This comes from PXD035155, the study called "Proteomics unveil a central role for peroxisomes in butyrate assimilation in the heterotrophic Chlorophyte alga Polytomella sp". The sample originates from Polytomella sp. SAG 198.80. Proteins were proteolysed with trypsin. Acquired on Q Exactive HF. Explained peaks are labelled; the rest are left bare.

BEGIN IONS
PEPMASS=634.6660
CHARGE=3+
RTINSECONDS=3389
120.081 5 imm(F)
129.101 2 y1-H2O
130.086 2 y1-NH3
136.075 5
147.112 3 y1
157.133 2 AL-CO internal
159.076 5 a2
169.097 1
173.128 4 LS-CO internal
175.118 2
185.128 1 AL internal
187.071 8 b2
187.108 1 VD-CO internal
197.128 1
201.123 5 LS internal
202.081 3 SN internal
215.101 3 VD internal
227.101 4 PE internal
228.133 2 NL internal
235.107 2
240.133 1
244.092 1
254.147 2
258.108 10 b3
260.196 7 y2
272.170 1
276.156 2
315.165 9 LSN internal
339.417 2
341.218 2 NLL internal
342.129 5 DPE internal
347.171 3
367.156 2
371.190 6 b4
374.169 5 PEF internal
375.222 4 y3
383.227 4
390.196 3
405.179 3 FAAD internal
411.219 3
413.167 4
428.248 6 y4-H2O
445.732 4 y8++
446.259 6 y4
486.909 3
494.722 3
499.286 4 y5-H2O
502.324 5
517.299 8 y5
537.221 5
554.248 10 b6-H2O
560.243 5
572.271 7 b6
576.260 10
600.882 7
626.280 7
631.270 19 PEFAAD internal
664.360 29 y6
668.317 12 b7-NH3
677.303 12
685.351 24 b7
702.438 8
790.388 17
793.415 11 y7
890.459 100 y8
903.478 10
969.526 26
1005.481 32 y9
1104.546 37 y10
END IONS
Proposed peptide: DAALSNLLVDPEFAADLK
Certainty: 0.99
Other candidates: none close
Mods: none; Molecular formula: C85H136N20O29; Neutral mass: 1900.976 Da; Order not shown by the fragments: D1-A2, S5-N6